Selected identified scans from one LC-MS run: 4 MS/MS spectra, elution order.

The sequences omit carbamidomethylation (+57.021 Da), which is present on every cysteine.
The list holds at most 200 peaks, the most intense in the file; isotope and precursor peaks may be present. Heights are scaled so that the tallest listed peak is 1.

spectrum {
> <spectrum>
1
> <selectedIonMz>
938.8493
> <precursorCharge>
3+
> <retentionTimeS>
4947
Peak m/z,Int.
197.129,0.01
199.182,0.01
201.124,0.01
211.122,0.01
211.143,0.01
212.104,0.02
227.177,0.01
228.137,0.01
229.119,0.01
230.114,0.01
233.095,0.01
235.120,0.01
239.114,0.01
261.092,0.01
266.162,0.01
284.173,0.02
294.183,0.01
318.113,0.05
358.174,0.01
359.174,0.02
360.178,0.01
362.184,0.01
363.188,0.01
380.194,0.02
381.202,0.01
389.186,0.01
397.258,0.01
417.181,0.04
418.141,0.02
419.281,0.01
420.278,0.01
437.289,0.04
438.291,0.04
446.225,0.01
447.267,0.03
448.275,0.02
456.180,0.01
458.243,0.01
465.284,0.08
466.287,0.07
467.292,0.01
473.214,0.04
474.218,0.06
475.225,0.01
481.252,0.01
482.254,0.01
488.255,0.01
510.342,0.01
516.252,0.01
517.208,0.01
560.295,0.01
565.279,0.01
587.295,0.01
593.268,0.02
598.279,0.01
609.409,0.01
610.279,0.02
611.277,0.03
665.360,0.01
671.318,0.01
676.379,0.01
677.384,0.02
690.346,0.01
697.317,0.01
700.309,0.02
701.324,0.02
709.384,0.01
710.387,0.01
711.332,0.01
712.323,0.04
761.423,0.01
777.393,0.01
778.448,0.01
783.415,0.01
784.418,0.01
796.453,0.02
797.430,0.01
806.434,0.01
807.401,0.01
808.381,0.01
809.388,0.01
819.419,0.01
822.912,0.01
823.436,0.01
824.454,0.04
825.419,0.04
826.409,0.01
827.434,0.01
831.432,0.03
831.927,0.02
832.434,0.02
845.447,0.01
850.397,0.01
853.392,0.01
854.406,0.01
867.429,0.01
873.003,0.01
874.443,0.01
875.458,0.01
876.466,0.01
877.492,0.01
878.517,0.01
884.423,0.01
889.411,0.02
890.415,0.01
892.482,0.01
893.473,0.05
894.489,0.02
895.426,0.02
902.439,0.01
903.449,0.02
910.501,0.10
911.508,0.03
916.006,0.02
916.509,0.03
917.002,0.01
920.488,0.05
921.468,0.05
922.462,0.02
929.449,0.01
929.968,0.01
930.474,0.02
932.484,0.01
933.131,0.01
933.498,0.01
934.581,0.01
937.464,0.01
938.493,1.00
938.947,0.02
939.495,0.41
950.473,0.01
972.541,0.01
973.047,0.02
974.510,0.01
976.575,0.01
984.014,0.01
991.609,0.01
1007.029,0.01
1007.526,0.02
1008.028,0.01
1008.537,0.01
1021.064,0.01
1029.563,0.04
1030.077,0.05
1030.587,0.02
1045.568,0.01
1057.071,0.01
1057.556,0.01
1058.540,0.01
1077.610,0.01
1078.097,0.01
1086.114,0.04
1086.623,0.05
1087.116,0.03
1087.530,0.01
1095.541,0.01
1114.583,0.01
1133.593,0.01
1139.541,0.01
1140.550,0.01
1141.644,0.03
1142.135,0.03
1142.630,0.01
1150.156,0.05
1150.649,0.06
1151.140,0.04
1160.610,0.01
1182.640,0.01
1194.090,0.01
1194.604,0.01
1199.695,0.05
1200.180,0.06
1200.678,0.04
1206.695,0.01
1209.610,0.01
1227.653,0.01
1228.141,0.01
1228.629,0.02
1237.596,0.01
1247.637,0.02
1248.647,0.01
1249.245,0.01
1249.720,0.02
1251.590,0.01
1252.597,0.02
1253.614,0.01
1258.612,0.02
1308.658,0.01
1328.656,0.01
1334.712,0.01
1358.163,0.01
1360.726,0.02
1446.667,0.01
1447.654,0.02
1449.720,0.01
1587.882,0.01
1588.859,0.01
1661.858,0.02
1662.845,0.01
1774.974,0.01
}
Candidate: GMEVVQLNLSRPIEEQGPLDVIIHK
Chance of being right: 90%
Source protein: Inositol-tetrakisphosphate 1-kinase (ITPK1, Q13572)
Protein positions: 35-59
Order not fixed by the main ion series: G1-E3, S10-R11, P12-Q16, P18-D20
Fragment assignments: 266.162 [y2-H2O], 284.173 [y2], 318.113 [b3], 389.186 [a4], 397.258 [y3], 417.181 [b4], 488.255 [a5], 510.342 [y4], 516.252 [b5], 609.409 [y5], 854.406 [b8-NH3], 903.449 [b16-H2O++], 916.006 [y16++], 916.509 [y16++ 13C], 932.484 [b17-NH3++], 934.581 [y8], 972.541 [y17++], 973.047 [y17++ 13C], 991.609 [y9], 1021.064 [y18-NH3++], 1029.563 [y18++], 1077.610 [y19-NH3++], 1086.114 [y19++], 1086.623 [y19++ 13C], 1087.116 [y19++ 13C2], 1141.644 [y20-NH3++], 1142.135 [y20-NH3++ 13C], 1142.630 [y20-NH3++ 13C2], 1150.156 [y20++], 1150.649 [y20++ 13C], 1199.695 [y21++], 1227.653 [b11], 1334.712 [b24++], 1360.726 [y12-NH3], 1587.882 [y14]

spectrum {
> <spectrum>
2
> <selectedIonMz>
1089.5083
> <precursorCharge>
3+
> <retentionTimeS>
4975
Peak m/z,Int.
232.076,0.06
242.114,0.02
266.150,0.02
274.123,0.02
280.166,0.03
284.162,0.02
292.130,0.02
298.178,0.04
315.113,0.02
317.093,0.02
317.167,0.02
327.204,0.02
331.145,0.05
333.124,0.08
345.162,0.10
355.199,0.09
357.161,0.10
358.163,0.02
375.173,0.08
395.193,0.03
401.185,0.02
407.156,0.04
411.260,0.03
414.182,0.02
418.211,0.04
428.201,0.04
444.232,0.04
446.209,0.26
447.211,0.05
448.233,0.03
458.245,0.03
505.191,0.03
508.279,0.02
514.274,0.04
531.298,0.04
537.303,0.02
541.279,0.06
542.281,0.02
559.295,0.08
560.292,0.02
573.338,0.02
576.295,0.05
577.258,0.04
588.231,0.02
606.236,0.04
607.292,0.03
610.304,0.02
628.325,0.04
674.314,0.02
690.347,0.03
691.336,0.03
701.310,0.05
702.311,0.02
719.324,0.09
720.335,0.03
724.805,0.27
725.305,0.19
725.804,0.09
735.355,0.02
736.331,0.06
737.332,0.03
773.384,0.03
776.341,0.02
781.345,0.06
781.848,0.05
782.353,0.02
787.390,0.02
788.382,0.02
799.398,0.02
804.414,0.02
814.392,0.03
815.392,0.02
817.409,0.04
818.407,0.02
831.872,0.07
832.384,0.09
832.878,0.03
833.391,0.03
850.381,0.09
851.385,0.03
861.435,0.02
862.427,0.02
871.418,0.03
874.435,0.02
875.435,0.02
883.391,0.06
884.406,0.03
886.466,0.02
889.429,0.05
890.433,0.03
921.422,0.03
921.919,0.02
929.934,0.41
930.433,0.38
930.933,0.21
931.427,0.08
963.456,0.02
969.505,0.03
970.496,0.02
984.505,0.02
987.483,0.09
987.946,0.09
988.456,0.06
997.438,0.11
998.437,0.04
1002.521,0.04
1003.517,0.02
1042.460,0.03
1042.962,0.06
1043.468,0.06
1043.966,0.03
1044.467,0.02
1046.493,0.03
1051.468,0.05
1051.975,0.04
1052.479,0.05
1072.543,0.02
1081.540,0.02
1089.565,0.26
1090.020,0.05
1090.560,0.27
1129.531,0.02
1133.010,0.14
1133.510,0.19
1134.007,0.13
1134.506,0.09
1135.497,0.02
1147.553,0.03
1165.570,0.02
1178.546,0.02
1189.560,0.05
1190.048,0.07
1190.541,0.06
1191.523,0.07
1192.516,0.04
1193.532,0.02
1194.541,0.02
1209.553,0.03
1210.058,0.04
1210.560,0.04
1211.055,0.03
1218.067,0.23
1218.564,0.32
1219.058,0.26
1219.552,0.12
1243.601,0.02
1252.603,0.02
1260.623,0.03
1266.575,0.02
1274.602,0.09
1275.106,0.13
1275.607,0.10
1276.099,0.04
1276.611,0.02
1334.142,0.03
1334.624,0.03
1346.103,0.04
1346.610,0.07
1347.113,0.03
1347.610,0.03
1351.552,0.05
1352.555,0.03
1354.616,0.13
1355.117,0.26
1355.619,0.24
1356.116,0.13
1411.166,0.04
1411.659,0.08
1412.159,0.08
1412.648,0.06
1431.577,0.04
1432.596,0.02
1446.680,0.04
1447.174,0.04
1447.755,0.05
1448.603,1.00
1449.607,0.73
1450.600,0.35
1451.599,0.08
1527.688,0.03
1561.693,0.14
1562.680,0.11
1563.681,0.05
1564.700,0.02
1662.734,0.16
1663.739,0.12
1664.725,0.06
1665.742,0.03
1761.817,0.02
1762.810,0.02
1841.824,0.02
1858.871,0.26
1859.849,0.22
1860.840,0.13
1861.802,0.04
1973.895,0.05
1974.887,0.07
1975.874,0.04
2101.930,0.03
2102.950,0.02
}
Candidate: LTCAICLGLYQDPVTLPCGHNFCGACIR
Chance of being right: 99%
Source protein: E3 ubiquitin-protein ligase TRIM65 (TRIM65, Q6PJ69)
Protein positions: 10-37
Order not fixed by the main ion series: L1-C3, G19-H20, G24-A25, C26-R28
Fragment assignments: 232.076 [internal-CA], 274.123 [internal-IC], 280.166 [internal-PVT-H2O], 292.130 [internal-YQ], 298.178 [internal-PVT], 315.113 [internal-PCG], 331.145 [internal-CLG], 333.124 [internal-TCA], 345.162 [internal-CAI], 357.161 [b3-H2O], 358.163 [b3-H2O 13C], 375.173 [b3], 407.156 [internal-YQD], 411.260 [internal-PVTL], 418.211 [a4], 428.201 [b4-H2O], 444.232 [internal-ICLG], 446.209 [b4], 447.211 [b4 13C], 448.233 [y3], 458.245 [internal-AICL], 505.191 [internal-CAIC], 531.298 [a5], 541.279 [b5-H2O], 542.281 [b5-H2O 13C], 559.295 [b5], 576.295 [y5], 701.310 [b6-H2O], 702.311 [b6-H2O 13C], 719.324 [b6], 724.805 [y12++], 725.305 [y12++ 13C], 725.804 [y12++ 13C2], 736.331 [y6], 737.332 [y6 13C], 781.345 [y13++], 781.848 [y13++ 13C], 782.353 [y13++ 13C2], 814.392 [b7-H2O], 815.392 [b7-H2O 13C], 831.872 [y14++], 861.435 [a8], 871.418 [b8-H2O], 883.391 [y7], 889.429 [b8], 890.433 [b8 13C], 921.422 [y16-NH3++], 921.919 [y16-NH3++ 13C], 929.934 [y16++], 930.433 [y16++ 13C], 930.933 [y16++ 13C2], 931.427 [y16++ 13C3], 984.505 [b9-H2O], 997.438 [y8], 998.437 [y8 13C], 1002.521 [b9], 1003.517 [b9 13C], 1042.460 [y18-H2O++], 1042.962 [y18-NH3++], 1043.468 [y18-NH3++ 13C], 1043.966 [y18-NH3++ 13C2], 1044.467 [y18-NH3++ 13C3], 1051.468 [y18++], 1051.975 [y18++ 13C], 1052.479 [y18++ 13C2], 1133.010 [y19++], 1133.510 [y19++ 13C], 1134.007 [y19++ 13C2], 1134.506 [y19++ 13C3], 1147.553 [b10-H2O], 1165.570 [b10], 1189.560 [y20++], 1191.523 [y10], 1209.553 [y21-NH3++], 1210.058 [y21-NH3++ 13C], 1210.560 [y21-NH3++ 13C2], 1211.055 [y21-NH3++ 13C3], 1218.067 [y21++], 1218.564 [y21++ 13C], 1219.058 [y21++ 13C2], 1219.552 [y21++ 13C3], 1274.602 [y22++], 1275.106 [y22++ 13C], 1275.607 [y22++ 13C2], 1276.099 [y22++ 13C3], 1346.103 [b23++], 1346.610 [b23++ 13C], 1347.113 [b23++ 13C2], 1347.610 [b23++ 13C3], 1351.552 [y11], 1352.555 [y11 13C], 1354.616 [y23++], 1355.117 [y23++ 13C], 1355.619 [y23++ 13C2], 1356.116 [y23++ 13C3], 1411.166 [y24++], 1411.659 [y24++ 13C], 1412.159 [y24++ 13C2], 1431.577 [y12-NH3], 1446.680 [y25++], 1447.174 [y25++ 13C], 1448.603 [y12], 1449.607 [y12 13C], 1450.600 [y12 13C2], 1451.599 [y12 13C3], 1561.693 [y13], 1662.734 [y14], 1663.739 [y14 13C], 1761.817 [y15], 1762.810 [y15 13C], 1841.824 [y16-NH3], 1858.871 [y16], 1973.895 [y17], 1974.887 [y17 13C], 1975.874 [y17 13C2], 2101.930 [y18], 2102.950 [y18 13C]

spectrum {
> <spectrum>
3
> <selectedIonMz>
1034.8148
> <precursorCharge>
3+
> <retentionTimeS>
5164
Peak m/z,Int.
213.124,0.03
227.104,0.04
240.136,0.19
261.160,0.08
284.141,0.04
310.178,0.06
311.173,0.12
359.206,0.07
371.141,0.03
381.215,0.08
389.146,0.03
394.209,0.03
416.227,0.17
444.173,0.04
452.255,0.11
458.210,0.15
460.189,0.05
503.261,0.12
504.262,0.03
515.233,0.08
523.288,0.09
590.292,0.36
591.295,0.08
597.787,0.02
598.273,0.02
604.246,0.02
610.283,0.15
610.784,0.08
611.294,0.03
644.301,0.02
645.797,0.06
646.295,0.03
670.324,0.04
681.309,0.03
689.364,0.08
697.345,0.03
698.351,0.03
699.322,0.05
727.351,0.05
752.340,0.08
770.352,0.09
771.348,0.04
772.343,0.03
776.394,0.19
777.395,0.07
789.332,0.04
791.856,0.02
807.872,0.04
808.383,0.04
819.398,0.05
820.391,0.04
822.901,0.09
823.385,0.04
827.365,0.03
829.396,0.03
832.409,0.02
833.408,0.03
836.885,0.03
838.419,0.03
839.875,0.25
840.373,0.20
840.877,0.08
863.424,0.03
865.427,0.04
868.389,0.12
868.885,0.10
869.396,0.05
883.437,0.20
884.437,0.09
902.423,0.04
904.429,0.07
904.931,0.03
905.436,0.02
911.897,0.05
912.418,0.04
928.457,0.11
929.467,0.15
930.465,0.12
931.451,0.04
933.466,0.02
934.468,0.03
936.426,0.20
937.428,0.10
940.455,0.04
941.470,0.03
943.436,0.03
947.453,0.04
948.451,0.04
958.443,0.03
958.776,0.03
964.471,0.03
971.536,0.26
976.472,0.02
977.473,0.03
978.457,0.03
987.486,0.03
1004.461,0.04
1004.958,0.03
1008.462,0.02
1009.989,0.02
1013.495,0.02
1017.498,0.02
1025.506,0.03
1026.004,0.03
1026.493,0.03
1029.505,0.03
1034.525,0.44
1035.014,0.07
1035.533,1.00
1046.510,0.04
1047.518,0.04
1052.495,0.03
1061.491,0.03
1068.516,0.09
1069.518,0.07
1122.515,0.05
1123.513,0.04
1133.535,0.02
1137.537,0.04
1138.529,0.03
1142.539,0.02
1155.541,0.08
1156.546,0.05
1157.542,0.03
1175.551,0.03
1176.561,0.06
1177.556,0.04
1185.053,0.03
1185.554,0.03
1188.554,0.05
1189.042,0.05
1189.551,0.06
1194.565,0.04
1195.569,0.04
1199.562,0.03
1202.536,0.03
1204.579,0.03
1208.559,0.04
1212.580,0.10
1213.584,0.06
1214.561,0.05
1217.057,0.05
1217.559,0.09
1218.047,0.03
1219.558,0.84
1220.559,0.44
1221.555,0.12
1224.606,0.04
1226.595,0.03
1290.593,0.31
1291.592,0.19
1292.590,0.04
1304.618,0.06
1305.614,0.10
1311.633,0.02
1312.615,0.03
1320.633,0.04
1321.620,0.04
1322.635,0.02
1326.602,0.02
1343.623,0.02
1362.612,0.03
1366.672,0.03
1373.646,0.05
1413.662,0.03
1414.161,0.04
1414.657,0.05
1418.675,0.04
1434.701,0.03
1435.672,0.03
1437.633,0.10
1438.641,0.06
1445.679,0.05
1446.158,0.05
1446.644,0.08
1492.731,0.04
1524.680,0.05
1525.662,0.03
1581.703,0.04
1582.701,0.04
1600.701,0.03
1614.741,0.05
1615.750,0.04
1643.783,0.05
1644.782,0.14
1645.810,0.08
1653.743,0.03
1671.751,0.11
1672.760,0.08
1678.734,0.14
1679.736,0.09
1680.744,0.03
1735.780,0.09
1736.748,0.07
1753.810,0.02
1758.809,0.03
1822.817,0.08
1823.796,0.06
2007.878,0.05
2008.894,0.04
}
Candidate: [Acetyl]-AVPAAAM[Oxidation]GPSALGQSGPGSM[Oxidation]APWCSVSSGPSR
Chance of being right: 99%
Source protein: THO complex subunit 3 (THOC3, Q96J01)
Protein positions: 2-33
Order not fixed by the main ion series: A1-V2, P9-L12, G13-Q14, P30-R32
Fragment assignments: 213.124 [b2], 240.136 [internal-PAA], 284.141 [internal-PW], 310.178 [b3], 311.173 [internal-PAAA], 359.206 [y3], 381.215 [b4], 416.227 [y4], 444.173 [internal-PWC], 452.255 [b5], 458.210 [internal-PAAAM[Oxidation]], 460.189 [internal-PGSM[Oxidation]A], 503.261 [y5], 504.262 [y5 13C], 515.233 [internal-PAAAM[Oxidation]G], 523.288 [b6], 590.292 [y6], 591.295 [y6 13C], 610.283 [y11++], 610.784 [y11++ 13C], 645.797 [y12++], 646.295 [y12++ 13C], 670.324 [b7], 689.364 [y7], 727.351 [b8], 776.394 [y8], 777.395 [y8 13C], 807.872 [y16-CH4SO++], 839.875 [y16++], 840.373 [y16++ 13C], 840.877 [y16++ 13C2], 868.389 [y17++], 868.885 [y17++ 13C], 911.897 [y18++], 936.426 [y9], 937.428 [y9 13C], 964.471 [b11-H2O], 1004.461 [y20++], 1004.958 [y20++ 13C], 1122.515 [y10], 1123.513 [y10 13C], 1156.546 [y24-CH4SO++], 1185.053 [y25-CH4SO++], 1185.554 [y25-CH4SO++ 13C], 1188.554 [y24++], 1202.536 [y11-NH3], 1208.559 [y25-NH3++], 1217.057 [y25++], 1217.559 [y25++ 13C], 1219.558 [y11], 1220.559 [y11 13C], 1221.555 [y11 13C2], 1290.593 [y12], 1291.592 [y12 13C], 1292.590 [y12 13C2], 1413.662 [y30-CH4SO++], 1414.161 [y30-CH4SO++ 13C], 1414.657 [y30-CH4SO++ 13C2], 1437.633 [y13], 1438.641 [y13 13C], 1445.679 [y30++], 1524.680 [y14], 1581.703 [y15], 1582.701 [y15 13C], 1614.741 [y16-CH4SO], 1615.750 [y16-CH4SO 13C], 1678.734 [y16], 1679.736 [y16 13C], 1680.744 [y16 13C2], 1735.780 [y17], 1822.817 [y18], 2007.878 [y20], 2008.894 [y20 13C]

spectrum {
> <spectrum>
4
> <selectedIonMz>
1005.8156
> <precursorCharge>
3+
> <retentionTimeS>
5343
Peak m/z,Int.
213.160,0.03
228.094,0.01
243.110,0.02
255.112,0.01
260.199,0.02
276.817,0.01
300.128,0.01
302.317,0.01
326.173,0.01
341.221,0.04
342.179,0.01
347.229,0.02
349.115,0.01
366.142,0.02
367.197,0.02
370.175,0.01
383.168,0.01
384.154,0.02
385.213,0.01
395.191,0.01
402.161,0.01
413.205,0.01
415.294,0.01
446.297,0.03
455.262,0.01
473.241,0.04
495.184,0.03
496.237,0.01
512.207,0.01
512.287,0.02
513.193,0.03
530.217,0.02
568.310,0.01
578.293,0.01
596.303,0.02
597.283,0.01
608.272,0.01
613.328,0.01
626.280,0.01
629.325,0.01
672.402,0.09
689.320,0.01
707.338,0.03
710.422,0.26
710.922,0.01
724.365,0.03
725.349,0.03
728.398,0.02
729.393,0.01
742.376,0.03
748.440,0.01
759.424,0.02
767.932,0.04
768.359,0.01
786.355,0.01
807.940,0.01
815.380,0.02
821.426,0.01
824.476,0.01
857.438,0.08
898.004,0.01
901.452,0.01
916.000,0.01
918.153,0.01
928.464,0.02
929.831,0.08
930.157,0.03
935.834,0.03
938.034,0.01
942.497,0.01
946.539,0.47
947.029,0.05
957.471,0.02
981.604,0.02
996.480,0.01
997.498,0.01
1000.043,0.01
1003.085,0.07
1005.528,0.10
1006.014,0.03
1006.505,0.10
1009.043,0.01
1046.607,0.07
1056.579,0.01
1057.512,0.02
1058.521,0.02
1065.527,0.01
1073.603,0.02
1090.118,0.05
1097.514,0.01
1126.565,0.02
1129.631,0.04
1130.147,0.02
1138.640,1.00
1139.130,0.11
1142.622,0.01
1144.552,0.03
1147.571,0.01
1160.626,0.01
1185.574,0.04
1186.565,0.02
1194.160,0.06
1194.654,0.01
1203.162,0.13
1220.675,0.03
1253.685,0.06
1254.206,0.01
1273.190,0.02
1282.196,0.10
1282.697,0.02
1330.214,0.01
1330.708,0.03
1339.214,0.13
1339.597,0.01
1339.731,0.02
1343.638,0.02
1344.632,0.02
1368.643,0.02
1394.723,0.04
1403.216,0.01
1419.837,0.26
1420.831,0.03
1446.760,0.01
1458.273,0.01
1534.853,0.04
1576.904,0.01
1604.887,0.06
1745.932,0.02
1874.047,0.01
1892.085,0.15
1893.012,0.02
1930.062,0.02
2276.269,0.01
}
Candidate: HYLSQWIESQAWDSVDLDNPQENIK
Chance of being right: 90%
Source protein: Signal transducer and activator of transcription 5B (STAT5B, P51692)
Protein positions: 32-56
Order not fixed by the main ion series: H1-W6, Q10-A11, W12-V15, D16-L17, D18-N19, P20-N23, I24-K25
Fragment assignments: 260.199 [y2], 413.205 [y7-NH3++], 613.328 [y5-H2O], 728.398 [y6], 815.380 [b6], 928.464 [b7], 957.471 [y8], 1057.512 [b8], 1058.521 [b8 13C], 1144.552 [b9], 1185.574 [y10], 1343.638 [b11], 1344.632 [b11 13C]
Probable co-eluting peptide: LVQNGTEPSSLPFLDPNARPLVPEVSIK, 3+, precursor 1006.55. Ions: 213.160 [b2], 341.221 [b3], 347.229 [y3], 446.297 [y4], 455.262 [b4], 512.287 [b5], 742.376 [b7], 981.604 [y9], 1419.837 [y13], 1534.853 [y14], 2276.269 [y21]

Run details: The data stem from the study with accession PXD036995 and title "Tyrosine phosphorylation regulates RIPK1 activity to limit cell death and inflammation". Sample from Homo sapiens. The study asks how tyrosine phosphorylation of RIPK1 regulates TNF-induced cell death and inflammation. For the proteomics part, Flag-tagged human RIPK1 was overexpressed in HEK293T cells and immunoprecipitated to identify associated proteins, including candidate kinases, by LC-MS/MS of excised gel bands. Conditions of this sample: strain: HEK293T; material: cells; genotype: overexpression of Flag-tagged human RIPK1; treatment: anti-Flag pull-down of Flag-RIPK1; extract: anti-Flag immunoprecipitate, in-gel tryptic digest. Enzymatic digestion was performed using trypsin. Which instrument and fragmentation? Orbitrap Fusion and HCD.